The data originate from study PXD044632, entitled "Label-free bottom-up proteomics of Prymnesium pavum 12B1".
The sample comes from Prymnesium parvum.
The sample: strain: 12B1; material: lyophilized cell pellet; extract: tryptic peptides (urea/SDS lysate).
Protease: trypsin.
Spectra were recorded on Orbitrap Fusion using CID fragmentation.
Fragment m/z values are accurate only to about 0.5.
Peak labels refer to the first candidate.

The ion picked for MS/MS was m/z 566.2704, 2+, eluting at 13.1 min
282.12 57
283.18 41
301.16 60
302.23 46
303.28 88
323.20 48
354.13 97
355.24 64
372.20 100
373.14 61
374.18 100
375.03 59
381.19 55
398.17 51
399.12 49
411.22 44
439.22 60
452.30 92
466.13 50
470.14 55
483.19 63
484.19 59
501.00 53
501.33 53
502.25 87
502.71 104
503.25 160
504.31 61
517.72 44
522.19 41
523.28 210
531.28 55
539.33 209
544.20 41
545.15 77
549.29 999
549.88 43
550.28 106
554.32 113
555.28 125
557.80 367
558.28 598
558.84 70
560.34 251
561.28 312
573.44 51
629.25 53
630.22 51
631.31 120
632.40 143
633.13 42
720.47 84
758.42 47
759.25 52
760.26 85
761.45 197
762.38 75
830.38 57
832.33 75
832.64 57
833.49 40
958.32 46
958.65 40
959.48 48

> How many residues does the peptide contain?
12 residues.

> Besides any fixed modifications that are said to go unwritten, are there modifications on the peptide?
No, there is none to report.

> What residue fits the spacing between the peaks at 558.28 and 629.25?
That is a gap of 70.97, so it matches alanine (A) (residue mass 71.04).

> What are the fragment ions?
y2 +KR 303.28, y5 +SPA 558.28, y6 +A 629.25, y10 959.48, b6 503.25, b5 or y3 374.18, b6 isotope 504.31

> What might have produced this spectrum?
DGSGGEASPAKR
Confidence in the match: 99%

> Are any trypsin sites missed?
The peptide has 1, after K11.

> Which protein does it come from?
EF-hand domain-containing protein (AB1Y20_008747, A0AB34IRD5), residues 13 to 24.

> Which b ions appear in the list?
b6.

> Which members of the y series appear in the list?
y2, y5, y6 and y10.